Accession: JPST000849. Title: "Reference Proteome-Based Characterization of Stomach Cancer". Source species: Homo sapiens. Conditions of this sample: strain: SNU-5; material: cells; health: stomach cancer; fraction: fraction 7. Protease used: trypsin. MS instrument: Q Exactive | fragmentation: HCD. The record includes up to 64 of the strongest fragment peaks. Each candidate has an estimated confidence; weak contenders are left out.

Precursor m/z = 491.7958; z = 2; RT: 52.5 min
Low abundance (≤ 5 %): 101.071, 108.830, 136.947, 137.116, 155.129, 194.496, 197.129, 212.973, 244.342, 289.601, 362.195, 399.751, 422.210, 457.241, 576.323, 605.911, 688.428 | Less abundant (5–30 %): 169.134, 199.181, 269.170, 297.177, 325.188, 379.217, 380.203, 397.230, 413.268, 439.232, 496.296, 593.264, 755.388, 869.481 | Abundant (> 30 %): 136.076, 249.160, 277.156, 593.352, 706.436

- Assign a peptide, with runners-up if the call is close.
  LYLPVQNK(+8), 99%

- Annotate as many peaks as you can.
  155.129 [y1] | 269.170 [y2] | 397.230 [y3] | 496.296 [y4] | 593.352 [y5] | 297.177 [y5²⁺] | 706.436 [y6] | 277.156 [b2] | 137.116 [y1-H2O] | 379.217 [y3-H2O] | 380.203 [y3-NH3] | 576.323 [y5-NH3] | 249.160 [a2] | 169.134 [int PV-CO] | 197.129 [int PV] | 325.188 [int PVQ] | 439.232 [int PVQN] | 101.071 [imm. Q] | 136.076 [imm. Y]